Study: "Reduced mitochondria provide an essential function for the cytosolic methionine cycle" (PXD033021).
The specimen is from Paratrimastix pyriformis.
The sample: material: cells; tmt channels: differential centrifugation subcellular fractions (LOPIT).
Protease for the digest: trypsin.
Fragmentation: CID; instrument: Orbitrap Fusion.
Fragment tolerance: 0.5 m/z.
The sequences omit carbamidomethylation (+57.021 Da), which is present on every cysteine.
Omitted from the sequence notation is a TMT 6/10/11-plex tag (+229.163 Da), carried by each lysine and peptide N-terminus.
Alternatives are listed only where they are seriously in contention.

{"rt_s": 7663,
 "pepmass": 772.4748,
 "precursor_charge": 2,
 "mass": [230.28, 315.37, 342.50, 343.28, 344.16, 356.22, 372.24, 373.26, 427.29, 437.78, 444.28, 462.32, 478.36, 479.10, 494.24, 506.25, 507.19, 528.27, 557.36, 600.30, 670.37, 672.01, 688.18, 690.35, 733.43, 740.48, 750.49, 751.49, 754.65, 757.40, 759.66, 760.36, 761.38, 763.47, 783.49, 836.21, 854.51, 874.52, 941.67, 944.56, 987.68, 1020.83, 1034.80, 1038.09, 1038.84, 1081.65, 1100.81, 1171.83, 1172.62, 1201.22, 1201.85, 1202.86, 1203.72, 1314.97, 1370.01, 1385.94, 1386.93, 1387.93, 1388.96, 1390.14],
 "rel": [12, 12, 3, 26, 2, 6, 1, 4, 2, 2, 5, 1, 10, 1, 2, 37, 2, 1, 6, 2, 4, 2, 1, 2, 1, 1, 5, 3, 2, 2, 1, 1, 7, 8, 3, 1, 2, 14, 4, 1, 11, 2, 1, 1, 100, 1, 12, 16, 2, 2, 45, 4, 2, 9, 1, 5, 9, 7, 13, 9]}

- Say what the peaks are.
  * 373.26 = y3
* 444.28 = y4
* 557.36 = y5
* 670.37 = y6
* 783.49 = y7
* 854.51 = y8
* 941.67 = y9
* 1038.84 = y10
* 1201.85 = y11
* 343.28 = b1
* 506.25 = b2
* 690.35 = b4
* 761.38 = b5
* 874.52 = b6
* 987.68 = b7
* 1100.81 = b8
* 1171.83 = b9
* 356.22 = y3-NH3
* 315.37 = a1
* 478.36 = a2
* 763.47 = p-H2O 2+
* 507.19 = b2 isotope
* 1202.86 = y11 isotope

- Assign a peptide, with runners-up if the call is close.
  LYPSALILAPTR
Conf.: 0.99
Lower-ranked matches: n/a

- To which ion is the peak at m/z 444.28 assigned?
  Peak at m/z 444.28, assigned y4: the last 4 residues (APTR), charge 1+.

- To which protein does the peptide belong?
  RNA helicase (PAPYR_5201, A0ABQ8UI66), residues 250 to 261.

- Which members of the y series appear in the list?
  y3, y4, y5, y6, y7, y8, y9, y10 and y11.

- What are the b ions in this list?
  b1, b2, b4, b5, b6, b7, b8 and b9.